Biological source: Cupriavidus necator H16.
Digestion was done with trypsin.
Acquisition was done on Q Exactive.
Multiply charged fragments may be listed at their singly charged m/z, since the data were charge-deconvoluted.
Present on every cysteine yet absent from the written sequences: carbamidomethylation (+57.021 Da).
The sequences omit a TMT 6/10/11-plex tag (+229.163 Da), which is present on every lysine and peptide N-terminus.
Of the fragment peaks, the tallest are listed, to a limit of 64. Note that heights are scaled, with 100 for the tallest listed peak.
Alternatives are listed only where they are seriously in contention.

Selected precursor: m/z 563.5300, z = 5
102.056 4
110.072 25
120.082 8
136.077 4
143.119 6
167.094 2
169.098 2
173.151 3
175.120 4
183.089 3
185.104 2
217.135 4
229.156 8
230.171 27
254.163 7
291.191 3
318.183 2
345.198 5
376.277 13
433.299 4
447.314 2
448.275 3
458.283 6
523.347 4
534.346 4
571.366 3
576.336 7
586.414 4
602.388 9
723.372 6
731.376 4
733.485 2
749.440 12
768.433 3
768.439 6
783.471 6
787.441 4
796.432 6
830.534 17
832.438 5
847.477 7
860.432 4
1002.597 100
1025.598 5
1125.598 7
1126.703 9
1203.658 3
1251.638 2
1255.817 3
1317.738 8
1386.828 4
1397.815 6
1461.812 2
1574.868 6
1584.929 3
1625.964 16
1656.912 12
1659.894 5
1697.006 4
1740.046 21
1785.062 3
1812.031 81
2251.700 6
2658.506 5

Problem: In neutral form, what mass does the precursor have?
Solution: With 1.00728 as the proton mass, (m/z − 1.00728) × 5 = 2812.614 Da.

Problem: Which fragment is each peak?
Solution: 102.056 -> immonium E, 120.082 -> immonium F, 230.171 -> intact tag, 254.163 -> int. PR, 318.183 -> y3-NH3++, 345.198 -> b1, 376.277 -> y1, 458.283 -> b2, 523.347 -> y2, 571.366 -> b3, 749.440 -> y4, 787.441 -> b5, 1002.597 -> y6, 1386.828 -> b8, 1697.006 -> b11, 1785.062 -> y11, 1812.031 -> b12

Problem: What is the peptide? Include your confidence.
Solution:
  DILSELEKPGRDPRPEFK (99%)

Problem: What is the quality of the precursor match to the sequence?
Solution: The deviation from the calculated m/z of 563.5284 is +2.9 ppm.

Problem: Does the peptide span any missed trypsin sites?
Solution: The number of missed sites is 1: after R11.